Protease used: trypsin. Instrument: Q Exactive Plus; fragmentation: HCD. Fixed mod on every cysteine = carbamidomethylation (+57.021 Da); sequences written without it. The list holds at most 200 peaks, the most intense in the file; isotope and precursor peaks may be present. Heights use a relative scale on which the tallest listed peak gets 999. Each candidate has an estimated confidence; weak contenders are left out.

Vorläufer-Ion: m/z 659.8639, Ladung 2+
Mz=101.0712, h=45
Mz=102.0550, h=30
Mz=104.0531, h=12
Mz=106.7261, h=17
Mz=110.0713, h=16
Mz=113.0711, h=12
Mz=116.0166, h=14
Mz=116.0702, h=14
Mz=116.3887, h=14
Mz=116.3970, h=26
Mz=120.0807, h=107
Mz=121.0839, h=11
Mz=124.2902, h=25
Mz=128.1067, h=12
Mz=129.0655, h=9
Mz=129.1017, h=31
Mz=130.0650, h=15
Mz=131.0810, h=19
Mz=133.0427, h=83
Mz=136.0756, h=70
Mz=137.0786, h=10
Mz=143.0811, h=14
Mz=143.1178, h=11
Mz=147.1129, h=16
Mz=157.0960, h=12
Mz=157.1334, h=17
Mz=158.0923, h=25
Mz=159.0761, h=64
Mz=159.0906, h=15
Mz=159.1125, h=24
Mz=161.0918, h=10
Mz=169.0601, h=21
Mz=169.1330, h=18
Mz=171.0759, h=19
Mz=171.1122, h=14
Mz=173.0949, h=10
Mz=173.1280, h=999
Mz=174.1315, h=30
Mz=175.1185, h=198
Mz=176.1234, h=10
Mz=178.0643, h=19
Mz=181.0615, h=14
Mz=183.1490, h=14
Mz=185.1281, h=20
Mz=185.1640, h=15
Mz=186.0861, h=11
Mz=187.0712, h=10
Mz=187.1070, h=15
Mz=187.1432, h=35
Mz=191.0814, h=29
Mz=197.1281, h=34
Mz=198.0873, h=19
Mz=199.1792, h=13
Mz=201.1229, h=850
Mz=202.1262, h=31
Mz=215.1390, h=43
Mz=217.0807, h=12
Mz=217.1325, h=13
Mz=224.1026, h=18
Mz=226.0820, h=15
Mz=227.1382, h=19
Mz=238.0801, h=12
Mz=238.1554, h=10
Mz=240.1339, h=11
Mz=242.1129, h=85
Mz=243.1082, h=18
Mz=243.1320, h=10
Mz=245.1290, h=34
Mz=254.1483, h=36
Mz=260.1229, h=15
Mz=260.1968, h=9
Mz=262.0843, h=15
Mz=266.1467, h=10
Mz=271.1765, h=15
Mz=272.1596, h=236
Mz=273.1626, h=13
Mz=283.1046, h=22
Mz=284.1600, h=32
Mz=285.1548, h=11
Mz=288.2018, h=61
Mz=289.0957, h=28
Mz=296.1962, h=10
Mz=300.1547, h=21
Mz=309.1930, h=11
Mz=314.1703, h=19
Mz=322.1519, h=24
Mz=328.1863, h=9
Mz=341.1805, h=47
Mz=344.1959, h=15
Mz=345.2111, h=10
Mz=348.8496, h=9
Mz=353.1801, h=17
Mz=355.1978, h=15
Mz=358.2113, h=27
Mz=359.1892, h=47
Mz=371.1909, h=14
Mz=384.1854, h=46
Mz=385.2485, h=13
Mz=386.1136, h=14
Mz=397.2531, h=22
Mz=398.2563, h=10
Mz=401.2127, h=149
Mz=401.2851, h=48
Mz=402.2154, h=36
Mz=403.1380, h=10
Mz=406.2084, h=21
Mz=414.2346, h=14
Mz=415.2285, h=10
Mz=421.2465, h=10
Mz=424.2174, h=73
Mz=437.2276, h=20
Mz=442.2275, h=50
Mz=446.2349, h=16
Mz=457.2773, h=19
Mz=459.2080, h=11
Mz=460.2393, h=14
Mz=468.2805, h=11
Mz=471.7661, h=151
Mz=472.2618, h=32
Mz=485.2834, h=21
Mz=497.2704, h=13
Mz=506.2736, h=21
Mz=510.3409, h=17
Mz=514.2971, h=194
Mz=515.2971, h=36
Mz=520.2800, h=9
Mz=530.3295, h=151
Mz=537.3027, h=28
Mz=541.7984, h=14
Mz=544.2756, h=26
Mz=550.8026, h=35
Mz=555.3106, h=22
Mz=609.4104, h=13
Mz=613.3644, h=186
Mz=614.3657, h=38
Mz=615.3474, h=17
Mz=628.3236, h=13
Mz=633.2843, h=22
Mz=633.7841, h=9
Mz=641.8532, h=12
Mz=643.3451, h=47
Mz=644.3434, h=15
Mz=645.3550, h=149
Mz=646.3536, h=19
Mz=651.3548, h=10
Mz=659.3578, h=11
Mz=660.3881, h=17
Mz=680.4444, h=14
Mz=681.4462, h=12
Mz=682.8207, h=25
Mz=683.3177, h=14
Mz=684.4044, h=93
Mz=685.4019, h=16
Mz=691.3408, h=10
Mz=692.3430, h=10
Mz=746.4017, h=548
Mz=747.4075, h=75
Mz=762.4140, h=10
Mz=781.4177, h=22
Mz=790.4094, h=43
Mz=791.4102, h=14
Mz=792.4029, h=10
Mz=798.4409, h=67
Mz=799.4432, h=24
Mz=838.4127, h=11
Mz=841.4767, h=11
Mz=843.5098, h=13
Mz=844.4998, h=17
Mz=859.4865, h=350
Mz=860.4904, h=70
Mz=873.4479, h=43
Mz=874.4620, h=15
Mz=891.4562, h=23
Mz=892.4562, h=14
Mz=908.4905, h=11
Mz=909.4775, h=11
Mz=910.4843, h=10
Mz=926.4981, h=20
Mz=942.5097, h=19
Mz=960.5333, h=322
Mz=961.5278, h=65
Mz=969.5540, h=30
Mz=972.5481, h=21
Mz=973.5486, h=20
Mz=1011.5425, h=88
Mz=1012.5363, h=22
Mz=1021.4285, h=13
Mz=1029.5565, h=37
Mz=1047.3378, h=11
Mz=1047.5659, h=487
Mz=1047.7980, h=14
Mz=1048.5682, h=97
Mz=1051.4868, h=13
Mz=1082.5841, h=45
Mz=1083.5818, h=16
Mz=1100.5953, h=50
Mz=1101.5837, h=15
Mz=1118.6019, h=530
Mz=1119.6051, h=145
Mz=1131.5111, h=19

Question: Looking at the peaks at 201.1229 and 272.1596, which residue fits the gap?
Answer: The residue mass of alanine (A) is 71.0371, which matches the gap of 71.0367.

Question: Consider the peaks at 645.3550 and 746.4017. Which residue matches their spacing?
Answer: gap=101.0467; residue=threonine (T); residue mass=101.0477

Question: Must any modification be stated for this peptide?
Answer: No.

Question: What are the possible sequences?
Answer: SLASTLTDEILR
ID confidence: near certain, 99%

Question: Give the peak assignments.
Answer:
m/z 102.0550: immonium E
m/z 131.0810: int. AS-CO
m/z 157.1334: int. LA-CO
m/z 158.0923: y1-NH3
m/z 159.0761: int. AS
m/z 173.1280: a2
m/z 174.1315: a2 13C
m/z 175.1185: y1
m/z 176.1234: y1 13C
m/z 185.1281: int. LA
m/z 187.1432: int. TL-CO
m/z 197.1281: int. TL-H2O
m/z 201.1229: b2
m/z 202.1262: b2 13C
m/z 215.1390: int. TL
m/z 217.0807: int. TD
m/z 242.1129: int. AST-H2O
m/z 243.1320: int. EI
m/z 254.1483: b3-H2O
m/z 260.1229: int. AST
m/z 271.1765: y2-NH3
m/z 272.1596: b3
m/z 273.1626: b3 13C
m/z 288.2018: y2
m/z 341.1805: b4-H2O
m/z 359.1892: b4
m/z 401.2851: y3
m/z 442.2275: b5-H2O
m/z 459.2080: int. LTDE
m/z 460.2393: b5
m/z 471.7661: y8-H2O++
m/z 472.2618: y8-NH3++
m/z 530.3295: y4
m/z 550.8026: y10-H2O++
m/z 555.3106: b6-H2O
m/z 628.3236: y5-NH3
m/z 645.3550: y5
m/z 646.3536: y5 13C
m/z 651.3548: precursor-NH3++
m/z 746.4017: y6
m/z 747.4075: y6 13C
m/z 841.4767: y7-H2O
m/z 859.4865: y7
m/z 860.4904: y7 13C
m/z 960.5333: y8
m/z 1029.5565: y9-H2O
m/z 1047.5659: y9
m/z 1048.5682: y9 13C
m/z 1100.5953: y10-H2O
m/z 1101.5837: y10-NH3
m/z 1118.6019: y10
m/z 1119.6051: y10 13C

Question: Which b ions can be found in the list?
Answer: b2, b3, b4 and b5.

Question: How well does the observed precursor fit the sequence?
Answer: The mass error is -0.6 ppm, as the calculated m/z is 659.8643.

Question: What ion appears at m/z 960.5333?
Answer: m/z 960.5333 is identified as y8, representing the last 8 residues (TLTDEILR), charge 1+.

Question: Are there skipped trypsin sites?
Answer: None present.